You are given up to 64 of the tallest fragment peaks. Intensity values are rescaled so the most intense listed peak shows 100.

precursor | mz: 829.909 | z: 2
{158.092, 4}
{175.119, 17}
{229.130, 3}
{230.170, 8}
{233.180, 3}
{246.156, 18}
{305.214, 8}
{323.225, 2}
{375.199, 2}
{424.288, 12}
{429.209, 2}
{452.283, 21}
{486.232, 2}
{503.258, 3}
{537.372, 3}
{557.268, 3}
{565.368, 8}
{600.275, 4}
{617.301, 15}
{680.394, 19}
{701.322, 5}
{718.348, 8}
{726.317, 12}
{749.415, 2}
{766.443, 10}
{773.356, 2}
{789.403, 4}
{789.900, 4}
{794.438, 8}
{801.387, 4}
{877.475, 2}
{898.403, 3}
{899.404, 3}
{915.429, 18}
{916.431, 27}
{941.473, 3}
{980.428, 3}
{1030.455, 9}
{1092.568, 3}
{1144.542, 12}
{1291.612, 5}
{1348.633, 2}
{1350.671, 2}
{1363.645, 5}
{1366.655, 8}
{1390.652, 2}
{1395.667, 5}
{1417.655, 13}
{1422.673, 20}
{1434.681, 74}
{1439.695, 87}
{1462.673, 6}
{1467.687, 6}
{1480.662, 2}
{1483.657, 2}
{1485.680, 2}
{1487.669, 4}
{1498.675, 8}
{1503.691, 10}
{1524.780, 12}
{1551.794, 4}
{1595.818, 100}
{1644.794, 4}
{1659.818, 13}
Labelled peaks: 158.092: y1-NH3, 175.119: y1, 229.130: y2-NH3, 246.156: y2, 305.214: tag ion, 375.199: y3, 424.288: a1, 452.283: b1, 486.232: y4-NH3, 503.258: y4, 537.372: a2, 565.368: b2, 600.275: y5-NH3, 617.301: y5, 680.394: b3, 701.322: y6-NH3, 718.348: y6, 766.443: a4, 794.438: b4, 801.387: y7-CH4SO, 877.475: b5-CH4SO, 915.429: y8-CH4SO, 941.473: b5, 1030.455: y9-CH4SO, 1092.568: b7-CH4SO, 1395.667: b9-H2O, 1467.687: b10-NH3
Candidate peptides:
1. (+304.21)-FIDNM(+15.99)TNQEAR (confidence 99%)
Modifications: a TMTpro tag on the N-terminus and oxidation on M5; Calculated mass: 1657.8055 Da; Explained intensity: 31%; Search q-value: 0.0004; Observed mass: 1657.803 Da; Stretches of unproven order: none

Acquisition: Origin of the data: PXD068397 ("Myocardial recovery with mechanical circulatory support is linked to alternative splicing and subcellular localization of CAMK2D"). The sample derives from Homo sapiens. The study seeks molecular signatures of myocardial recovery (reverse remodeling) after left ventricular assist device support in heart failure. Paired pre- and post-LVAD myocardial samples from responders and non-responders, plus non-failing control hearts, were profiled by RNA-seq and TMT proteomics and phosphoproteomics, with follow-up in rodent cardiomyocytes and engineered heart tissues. Digest: trypsin. Source instrument: Q Exactive HF-X. Multiply charged fragments may be listed at their singly charged m/z, since the data were charge-deconvoluted.